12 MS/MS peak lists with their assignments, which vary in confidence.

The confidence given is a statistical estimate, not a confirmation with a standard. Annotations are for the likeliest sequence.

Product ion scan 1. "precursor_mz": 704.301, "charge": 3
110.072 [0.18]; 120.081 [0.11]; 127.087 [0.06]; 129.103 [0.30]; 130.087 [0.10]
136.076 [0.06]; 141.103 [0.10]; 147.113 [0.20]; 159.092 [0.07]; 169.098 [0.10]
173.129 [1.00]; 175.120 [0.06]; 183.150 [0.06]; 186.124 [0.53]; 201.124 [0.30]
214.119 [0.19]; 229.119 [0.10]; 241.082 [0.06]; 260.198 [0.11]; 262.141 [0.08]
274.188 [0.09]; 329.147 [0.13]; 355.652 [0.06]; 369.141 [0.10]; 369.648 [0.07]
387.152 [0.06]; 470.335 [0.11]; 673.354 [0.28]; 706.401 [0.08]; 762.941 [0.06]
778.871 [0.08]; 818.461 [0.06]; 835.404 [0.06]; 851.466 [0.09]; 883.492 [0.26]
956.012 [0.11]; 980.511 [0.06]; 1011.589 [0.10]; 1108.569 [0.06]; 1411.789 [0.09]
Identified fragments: no assignments
Putative IDs: unknown

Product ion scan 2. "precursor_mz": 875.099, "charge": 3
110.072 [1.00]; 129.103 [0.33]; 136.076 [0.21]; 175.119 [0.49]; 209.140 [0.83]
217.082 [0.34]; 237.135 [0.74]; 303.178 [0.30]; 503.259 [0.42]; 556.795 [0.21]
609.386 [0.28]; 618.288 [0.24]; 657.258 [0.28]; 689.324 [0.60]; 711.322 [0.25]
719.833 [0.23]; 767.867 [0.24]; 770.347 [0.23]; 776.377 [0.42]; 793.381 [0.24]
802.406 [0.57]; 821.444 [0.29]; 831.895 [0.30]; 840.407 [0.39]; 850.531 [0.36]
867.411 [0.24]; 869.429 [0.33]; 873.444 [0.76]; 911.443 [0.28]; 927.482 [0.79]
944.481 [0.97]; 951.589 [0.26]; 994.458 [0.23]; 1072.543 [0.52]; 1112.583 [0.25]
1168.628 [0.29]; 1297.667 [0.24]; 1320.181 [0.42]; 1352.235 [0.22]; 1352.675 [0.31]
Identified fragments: y1+ +R = 175.119 | y2+ +Q = 303.178 | y4+ +AE = 503.259 | y5+ +D = 618.288 | y6+ +A = 689.324 | y7+ +I = 802.406 | y8+ +A = 873.444 | y9+ +A = 944.481 | y10+ +Q = 1072.543 | b2+ +SE = 217.082 | b13++ = 776.377 | b14++ +Q = 840.407 | b16++ +AA = 911.443 | b12-NH3++ = 711.322 | b13-NH3++ = 767.867 | b14-NH3++ = 831.895 | b15-NH3++ = 867.411 | p-NH3+++ = 869.429 | int HV-CO = 209.140 | int HV = 237.135 | imm(H) = 110.072
Putative IDs: {"SEIDHVKK[Formyl]QC[Carbamidomethyl]ANLQAAIADAEQR": 0.40, "SEIDHVK[Formyl]KQC[Carbamidomethyl]ANLQAAIADAEQR": 0.35, "other": 0.25}
The doubt is over which residue is modified.

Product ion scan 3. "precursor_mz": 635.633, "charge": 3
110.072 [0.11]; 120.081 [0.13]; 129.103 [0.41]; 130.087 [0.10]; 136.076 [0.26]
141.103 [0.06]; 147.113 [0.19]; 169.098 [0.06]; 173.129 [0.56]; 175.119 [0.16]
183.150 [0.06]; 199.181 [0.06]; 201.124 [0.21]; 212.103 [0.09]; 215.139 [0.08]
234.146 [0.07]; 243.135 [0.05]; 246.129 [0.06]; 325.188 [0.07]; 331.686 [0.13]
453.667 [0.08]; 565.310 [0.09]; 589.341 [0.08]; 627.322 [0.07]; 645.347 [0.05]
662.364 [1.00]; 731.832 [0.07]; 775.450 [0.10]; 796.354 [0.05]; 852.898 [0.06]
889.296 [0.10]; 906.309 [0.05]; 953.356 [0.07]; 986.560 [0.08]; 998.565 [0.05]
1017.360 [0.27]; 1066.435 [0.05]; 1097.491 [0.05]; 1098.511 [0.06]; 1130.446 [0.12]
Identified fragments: y1+ +R = 175.119 | y4+ +NLY = 565.310 | y5+ +P = 662.364 | y5++ = 331.686 | y6+ +I = 775.450 | b8+ = 889.296 | b9+ +Q = 1017.360 | b10+ +L = 1130.446 | b9-CH4SO+ = 953.356 | int PN = 212.103 | int IPN = 325.188 | imm(H) = 110.072 | imm(Y) = 136.076
Putative IDs: {"SGM[Oxidation]SHEEDQLIPNLYR": 0.35, "other": 0.65}

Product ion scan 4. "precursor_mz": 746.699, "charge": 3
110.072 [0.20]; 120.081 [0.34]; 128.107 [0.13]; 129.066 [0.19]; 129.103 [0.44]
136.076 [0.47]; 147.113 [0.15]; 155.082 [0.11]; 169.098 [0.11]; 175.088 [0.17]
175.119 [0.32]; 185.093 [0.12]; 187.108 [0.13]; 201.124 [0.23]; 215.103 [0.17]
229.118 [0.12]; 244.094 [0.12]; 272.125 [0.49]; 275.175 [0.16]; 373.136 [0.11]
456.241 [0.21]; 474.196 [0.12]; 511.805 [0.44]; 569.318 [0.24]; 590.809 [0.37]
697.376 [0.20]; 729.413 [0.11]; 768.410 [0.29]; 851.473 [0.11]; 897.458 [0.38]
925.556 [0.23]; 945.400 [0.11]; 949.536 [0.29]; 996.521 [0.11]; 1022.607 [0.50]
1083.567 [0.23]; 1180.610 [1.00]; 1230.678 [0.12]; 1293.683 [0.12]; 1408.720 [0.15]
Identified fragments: y1+ +R = 175.119 | y5+ = 569.318 | y6+ +Q = 697.376 | y7+ +A = 768.410 | y8+ +E = 897.458 | y9+ +V = 996.521 | y10+ +S = 1083.567 | y11+ +P = 1180.610 | y11++ = 590.809 | y12+ +L = 1293.683 | y13+ +D = 1408.720 | b2+ +VD = 215.103 | b3+ +G = 272.125 | b9+ = 945.400 | a2+ = 187.108 | int GA = 129.066 | int PS = 185.093 | int DL-CO = 201.124 | int DL = 229.118 | int DGA = 244.094 | int DGAE = 373.136 | int W[Oxidation]GVD = 474.196 | imm(H) = 110.072
Putative IDs: {"VDGAEW[Oxidation]GVDLPSVEAQLGSHR": 0.70, "other": 0.30}

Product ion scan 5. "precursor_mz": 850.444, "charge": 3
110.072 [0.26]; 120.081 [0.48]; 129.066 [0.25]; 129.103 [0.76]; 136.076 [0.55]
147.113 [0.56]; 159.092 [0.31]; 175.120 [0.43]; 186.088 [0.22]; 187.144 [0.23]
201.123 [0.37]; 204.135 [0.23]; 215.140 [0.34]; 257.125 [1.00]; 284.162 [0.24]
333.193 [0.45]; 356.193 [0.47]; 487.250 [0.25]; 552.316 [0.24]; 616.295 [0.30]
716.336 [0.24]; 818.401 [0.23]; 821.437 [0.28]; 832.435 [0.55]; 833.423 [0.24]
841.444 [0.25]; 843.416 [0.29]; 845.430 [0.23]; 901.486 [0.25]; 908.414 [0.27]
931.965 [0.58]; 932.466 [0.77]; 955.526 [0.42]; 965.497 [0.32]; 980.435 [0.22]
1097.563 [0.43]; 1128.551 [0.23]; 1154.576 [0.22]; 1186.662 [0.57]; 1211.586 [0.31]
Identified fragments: y1+ +K = 147.113 | y2+ +W = 333.193 | y8+ = 955.526 | y21++ = 1097.563 | b2+ +AG = 129.066 | b3+ +Q = 257.125 | b4+ +V = 356.193 | y1-H2O+ = 129.103 | y7-NH3+ = 841.444 | y18-H2O++ = 931.965 | int GAG = 186.088 | imm(H) = 110.072 | imm(W) = 159.092 | y18-H2O++ M+1 = 932.466
Putative IDs: {"AGQVVTIW[Oxidation]AAGAGATHSPPTDLVWK": 0.30, "other": 0.70}

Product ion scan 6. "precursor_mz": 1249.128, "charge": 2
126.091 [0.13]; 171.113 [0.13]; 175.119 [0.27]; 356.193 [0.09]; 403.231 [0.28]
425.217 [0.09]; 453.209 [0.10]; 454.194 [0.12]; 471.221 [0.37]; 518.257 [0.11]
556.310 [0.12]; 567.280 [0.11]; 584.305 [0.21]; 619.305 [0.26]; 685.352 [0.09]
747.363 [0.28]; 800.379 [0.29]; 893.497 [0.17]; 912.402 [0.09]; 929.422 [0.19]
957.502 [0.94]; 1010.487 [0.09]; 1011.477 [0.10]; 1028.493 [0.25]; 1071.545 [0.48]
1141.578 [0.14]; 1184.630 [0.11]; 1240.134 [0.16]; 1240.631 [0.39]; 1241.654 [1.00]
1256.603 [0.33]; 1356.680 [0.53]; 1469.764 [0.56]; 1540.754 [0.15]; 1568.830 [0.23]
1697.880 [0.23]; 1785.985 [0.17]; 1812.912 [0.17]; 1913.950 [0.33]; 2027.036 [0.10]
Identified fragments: y1+ +R = 175.119 | y3+ +VE = 403.231 | y4+ +D = 518.257 | y5+ +T = 619.305 | y6+ +Q = 747.363 | y8+ +PI = 957.502 | y9+ +N = 1071.545 | y10+ +L = 1184.630 | y11+ +G = 1241.654 | y12+ +D = 1356.680 | y13+ +L = 1469.764 | y14+ +V = 1568.830 | y15+ +E = 1697.880 | y16+ +D = 1812.912 | y17+ +T = 1913.950 | y18+ +I = 2027.036 | b1+ +[Acetyl]-K = 171.113 | b3+ +AN = 356.193 | b4+ +D = 471.221 | b5+ +I = 584.305 | b6+ +T = 685.352 | b7+ +D = 800.379 | b8+ +E = 929.422 | b9+ +V = 1028.493 | b10+ +L = 1141.578 | b11+ +D = 1256.603 | b14+ +GLN = 1540.754 | b4-H2O+ = 453.209 | b4-NH3+ = 454.194 | b5-NH3+ = 567.280 | b8-NH3+ = 912.402 | b9-H2O+ = 1010.487 | a5+ = 556.310
Putative IDs: {"[Acetyl]-KANDITDEVLDGLNPIQTDVER": 0.90}

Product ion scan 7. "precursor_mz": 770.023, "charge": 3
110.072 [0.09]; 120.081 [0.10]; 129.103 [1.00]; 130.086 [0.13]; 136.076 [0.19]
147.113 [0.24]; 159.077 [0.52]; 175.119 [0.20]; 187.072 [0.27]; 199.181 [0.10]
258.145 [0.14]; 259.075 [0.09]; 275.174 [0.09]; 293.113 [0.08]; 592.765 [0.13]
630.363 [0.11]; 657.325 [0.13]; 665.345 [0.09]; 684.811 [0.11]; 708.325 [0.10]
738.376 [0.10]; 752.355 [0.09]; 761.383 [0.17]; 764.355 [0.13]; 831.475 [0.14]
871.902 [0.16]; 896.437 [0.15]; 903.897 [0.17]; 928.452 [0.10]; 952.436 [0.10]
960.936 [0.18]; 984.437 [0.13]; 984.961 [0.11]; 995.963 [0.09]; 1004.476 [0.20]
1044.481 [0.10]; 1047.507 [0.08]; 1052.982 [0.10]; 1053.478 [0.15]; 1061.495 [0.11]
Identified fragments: y1+ +K = 147.113 | y2+ +Q = 275.174 | y5+ +QNL = 630.363 | y14++ = 896.437 | y16++ +SE = 1004.476 | y17++ +N = 1061.495 | b2+ +DA = 187.072 | b15++ = 903.897 | y1-H2O+ = 129.103 | y1-NH3+ = 130.086 | y2-NH3+ = 258.145 | y15-NH3++ = 952.436 | y16-NH3++ = 995.963 | y17-NH3++ = 1052.982 | a2+ = 159.077 | p-NH3+++ = 764.355 | imm(F) = 120.081 | y17-NH3++ M+1 = 1053.478
Putative IDs: {"DANSENC[Carbamidomethyl]NK[Formyl]NKFLDQNLQK": 0.15, "DANSENC[Carbamidomethyl]NKNK[Formyl]FLDQNLQK": 0.10, "DANS[Formyl]ENC[Carbamidomethyl]NKNKFLDQNLQK": 0.05, "other": 0.70}
The doubt is over which residue is modified.

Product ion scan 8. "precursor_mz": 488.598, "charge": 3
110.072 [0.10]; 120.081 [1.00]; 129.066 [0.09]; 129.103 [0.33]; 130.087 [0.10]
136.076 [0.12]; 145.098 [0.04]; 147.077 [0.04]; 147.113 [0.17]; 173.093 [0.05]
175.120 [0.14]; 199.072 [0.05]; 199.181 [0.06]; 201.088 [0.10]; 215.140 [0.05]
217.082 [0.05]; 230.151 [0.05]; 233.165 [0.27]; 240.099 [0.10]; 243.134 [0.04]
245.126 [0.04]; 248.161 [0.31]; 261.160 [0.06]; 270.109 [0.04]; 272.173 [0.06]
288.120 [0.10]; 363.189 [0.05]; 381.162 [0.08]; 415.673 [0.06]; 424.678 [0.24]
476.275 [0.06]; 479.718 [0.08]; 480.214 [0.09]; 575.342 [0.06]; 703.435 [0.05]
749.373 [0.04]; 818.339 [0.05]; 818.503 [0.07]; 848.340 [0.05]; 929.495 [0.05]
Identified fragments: y1+ +K = 147.113 | y2+ +T = 248.161 | y3+ +D = 363.189 | y4+ +L = 476.275 | y5+ +V = 575.342 | y6+ +K = 703.435 | b2+ +FL = 261.160 | y1-H2O+ = 129.103 | y1-NH3+ = 130.087 | y2-H2O+ = 230.151 | y3-H2O++ = 173.093 | y8-NH3+ = 929.495 | a2+ = 233.165 | int DT-H2O = 199.072 | int LE-CO = 215.140 | int DT = 217.082 | int LE = 243.134 | imm(F) = 120.081
Putative IDs: {"FLEQQN[Deamidated]KVLDTK": 0.80, "FLEQQ[Deamidated]NKVLDTK": 0.10}
The doubt is over which residue is modified.

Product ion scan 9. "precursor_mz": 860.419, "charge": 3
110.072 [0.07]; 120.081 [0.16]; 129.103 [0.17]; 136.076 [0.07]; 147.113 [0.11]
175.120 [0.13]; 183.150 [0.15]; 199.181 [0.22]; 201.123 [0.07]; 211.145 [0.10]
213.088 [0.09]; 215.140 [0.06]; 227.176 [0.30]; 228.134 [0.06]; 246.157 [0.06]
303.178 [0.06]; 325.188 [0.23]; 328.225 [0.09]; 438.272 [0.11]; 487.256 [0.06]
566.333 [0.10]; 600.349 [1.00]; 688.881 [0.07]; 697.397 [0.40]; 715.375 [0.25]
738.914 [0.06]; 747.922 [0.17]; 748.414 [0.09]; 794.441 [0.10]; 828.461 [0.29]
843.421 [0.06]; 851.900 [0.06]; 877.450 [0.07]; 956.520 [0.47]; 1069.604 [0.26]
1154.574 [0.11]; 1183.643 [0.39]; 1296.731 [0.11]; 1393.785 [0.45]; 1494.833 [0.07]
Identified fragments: no assignments
Putative IDs: none found

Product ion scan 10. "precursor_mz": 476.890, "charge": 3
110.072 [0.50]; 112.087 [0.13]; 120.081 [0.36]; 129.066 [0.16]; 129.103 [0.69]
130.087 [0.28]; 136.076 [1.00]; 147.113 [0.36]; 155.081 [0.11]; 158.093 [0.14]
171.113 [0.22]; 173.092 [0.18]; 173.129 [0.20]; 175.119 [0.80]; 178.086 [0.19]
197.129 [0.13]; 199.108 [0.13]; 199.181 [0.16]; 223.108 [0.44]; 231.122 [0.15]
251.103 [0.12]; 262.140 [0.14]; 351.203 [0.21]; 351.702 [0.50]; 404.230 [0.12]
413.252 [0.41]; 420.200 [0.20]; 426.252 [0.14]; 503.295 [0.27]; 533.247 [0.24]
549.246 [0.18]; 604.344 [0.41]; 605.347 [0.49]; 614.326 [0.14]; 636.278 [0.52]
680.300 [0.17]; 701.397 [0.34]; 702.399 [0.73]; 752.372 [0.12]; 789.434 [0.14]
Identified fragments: no assignments
Putative IDs: no peptide assigned

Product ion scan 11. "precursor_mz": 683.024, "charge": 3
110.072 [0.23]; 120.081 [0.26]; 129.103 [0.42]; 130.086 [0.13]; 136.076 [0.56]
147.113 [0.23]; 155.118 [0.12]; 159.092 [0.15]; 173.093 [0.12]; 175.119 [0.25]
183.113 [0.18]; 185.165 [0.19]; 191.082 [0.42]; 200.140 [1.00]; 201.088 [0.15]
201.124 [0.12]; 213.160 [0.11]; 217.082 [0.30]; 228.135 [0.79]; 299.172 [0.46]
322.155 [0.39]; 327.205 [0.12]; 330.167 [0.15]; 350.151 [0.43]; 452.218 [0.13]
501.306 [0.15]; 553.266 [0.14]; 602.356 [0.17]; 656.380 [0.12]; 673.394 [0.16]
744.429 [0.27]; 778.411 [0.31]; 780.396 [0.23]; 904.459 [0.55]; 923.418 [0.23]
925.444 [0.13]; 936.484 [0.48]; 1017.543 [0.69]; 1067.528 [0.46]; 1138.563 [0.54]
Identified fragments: y1+ +R = 175.119 | y6+ = 744.429 | y7+ +C[Carbamidomethyl] = 904.459 | y8+ +L = 1017.543 | a1+ = 191.082 | imm(W) = 159.092
Putative IDs: {"W[Dioxidation]LGQWAKQLC[Carbamidomethyl]VIKDNR": 0.20, "WLGQW[Dioxidation]AKQLC[Carbamidomethyl]VIKDNR": 0.15, "other": 0.65}
The doubt is over which residue is modified.

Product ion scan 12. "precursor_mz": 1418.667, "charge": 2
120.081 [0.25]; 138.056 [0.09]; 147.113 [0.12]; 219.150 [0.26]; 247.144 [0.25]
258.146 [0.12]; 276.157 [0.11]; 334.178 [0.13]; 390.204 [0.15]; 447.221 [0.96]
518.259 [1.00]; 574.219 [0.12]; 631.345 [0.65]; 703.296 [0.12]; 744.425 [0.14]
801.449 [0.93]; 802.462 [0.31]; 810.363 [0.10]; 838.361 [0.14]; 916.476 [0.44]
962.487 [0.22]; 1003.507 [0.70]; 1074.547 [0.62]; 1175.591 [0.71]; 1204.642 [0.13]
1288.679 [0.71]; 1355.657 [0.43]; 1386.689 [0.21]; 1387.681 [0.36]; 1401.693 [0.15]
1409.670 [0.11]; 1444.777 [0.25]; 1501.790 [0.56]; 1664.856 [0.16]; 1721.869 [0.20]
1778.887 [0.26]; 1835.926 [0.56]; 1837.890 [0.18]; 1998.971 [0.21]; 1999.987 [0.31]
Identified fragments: y1+ +K = 147.113 | y2+ +E = 276.157 | y3+ +N = 390.204 | y4+ +G = 447.221 | y5+ +A = 518.259 | y6+ +L = 631.345 | y7+ +L = 744.425 | y8+ +G = 801.449 | y9+ +D = 916.476 | y10+ +S = 1003.507 | y11+ +A = 1074.547 | y12+ +T = 1175.591 | y13+ +L = 1288.679 | y15+ +GV = 1444.777 | y16+ +G = 1501.790 | y17+ +Y = 1664.856 | y18+ +G = 1721.869 | y19+ +G = 1778.887 | y20+ +G = 1835.926 | y21+ +Y = 1998.971 | b2+ +FV = 247.144 | b3+ +S = 334.178 | b9+ = 838.361 | y2-H2O+ = 258.146 | a2+ = 219.150 | a9+ = 810.363 | p-H2O++ = 1409.670 | imm(F) = 120.081 | y21+ M+1 = 1999.987
Putative IDs: {"FVSS[Formyl]SSSGAYGGGYGGVLTASDGLLAGNEK": 0.20, "FVSSSS[Formyl]SGAYGGGYGGVLTASDGLLAGNEK": 0.20, "FVSSS[Formyl]SSGAYGGGYGGVLTASDGLLAGNEK": 0.20, "FVSSSSS[Formyl]GAYGGGYGGVLTASDGLLAGNEK": 0.20, "other": 0.20}
The doubt is over which residue is modified.

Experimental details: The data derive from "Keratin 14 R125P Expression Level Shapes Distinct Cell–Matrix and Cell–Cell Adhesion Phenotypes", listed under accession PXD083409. Material from Homo sapiens was analysed. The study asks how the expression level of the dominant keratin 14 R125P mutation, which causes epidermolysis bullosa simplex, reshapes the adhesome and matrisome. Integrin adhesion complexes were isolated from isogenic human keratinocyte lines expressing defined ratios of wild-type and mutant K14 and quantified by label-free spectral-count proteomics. The peptides result from digestion with trypsin. Acquisition instrument: Q Exactive HF.